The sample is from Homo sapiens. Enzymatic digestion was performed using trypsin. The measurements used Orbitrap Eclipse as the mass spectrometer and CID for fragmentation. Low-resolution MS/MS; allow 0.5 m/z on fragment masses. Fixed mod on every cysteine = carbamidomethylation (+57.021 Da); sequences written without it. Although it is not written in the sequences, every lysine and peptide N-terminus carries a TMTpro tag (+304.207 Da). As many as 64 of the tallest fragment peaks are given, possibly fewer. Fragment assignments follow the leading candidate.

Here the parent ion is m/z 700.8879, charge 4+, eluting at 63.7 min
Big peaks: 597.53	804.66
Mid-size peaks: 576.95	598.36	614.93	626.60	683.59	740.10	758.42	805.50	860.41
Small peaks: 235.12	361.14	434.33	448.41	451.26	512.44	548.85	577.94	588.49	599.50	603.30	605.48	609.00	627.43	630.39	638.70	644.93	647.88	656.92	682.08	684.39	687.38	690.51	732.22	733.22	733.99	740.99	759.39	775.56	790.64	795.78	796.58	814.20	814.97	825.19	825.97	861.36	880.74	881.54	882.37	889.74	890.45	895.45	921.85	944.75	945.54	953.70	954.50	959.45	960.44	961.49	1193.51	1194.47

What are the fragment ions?
361.14 y3, 603.30 y5, 732.22 y6, 860.41 y7, 959.45 y8, 1193.51 y10, 597.53 y10²⁺, 775.56 y13²⁺, 825.19 y14²⁺, 889.74 y15²⁺, 630.39 b3, 687.38 b4, 758.42 b5, 895.45 b6, 512.44 b7²⁺, 576.95 b8²⁺, 626.60 b9²⁺, 683.59 b10²⁺, 740.10 b11²⁺, 804.66 b12²⁺, 614.93 b14³⁺, 759.39 b5 isotope, 861.36 y7 isotope, 960.44 y8 isotope

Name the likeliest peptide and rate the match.
VILGAHQEVNLEPHVQEIEVSR
P(correct): 0.99
Next best: none

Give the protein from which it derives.
Plasminogen (PLG, P00747), residues 635 to 656.